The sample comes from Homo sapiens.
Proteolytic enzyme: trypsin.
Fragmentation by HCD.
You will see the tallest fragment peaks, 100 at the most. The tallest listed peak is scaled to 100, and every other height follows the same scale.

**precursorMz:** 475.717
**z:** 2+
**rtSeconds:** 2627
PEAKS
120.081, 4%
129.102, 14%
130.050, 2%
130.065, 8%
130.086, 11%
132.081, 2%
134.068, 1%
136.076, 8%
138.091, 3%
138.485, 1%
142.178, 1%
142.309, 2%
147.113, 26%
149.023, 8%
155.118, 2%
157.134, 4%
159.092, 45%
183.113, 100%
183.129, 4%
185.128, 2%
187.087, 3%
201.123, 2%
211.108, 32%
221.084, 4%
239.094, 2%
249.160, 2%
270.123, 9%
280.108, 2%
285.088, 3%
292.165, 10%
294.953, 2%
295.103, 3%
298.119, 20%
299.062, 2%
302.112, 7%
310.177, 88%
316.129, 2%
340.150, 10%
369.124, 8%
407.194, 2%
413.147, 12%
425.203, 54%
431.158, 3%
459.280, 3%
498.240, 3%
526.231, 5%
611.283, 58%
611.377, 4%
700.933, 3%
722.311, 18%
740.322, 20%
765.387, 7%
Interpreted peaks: 147.113 [y1], 310.177 [y2], 425.203 [y3], 611.283 [y4], 740.322 [y5], 211.108 [b2], 340.150 [b3], 526.231 [b4], 129.102 [y1-H2O], 130.086 [y1-NH3], 292.165 [y2-H2O], 407.194 [y3-H2O], 722.311 [y5-H2O], 183.113 [a2], 298.119 [int(EW-H2O)], 302.112 [int(WD)], 316.129 [int(EW)], 413.147 [int(EWD-H2O)], 431.158 [int(EWD)], 136.076 [imm Y], 159.092 [imm W]
Interpretation: [Gln->pyro-Glu]-QVEWDYK
Reliability: 0.99
Mods: cyclisation to pyroglutamate on the N-terminus | Theoretical neutral mass: 949.4181 Da | Backbone bonds with an ion: 5 of 6 | Source protein: Guanylate-binding protein 4 (GBP4, Q96PP9) | Position in protein: 456-462 | Species: Homo sapiens | Observed mass: 949.419 Da | Order not shown by the fragments: Q1-V2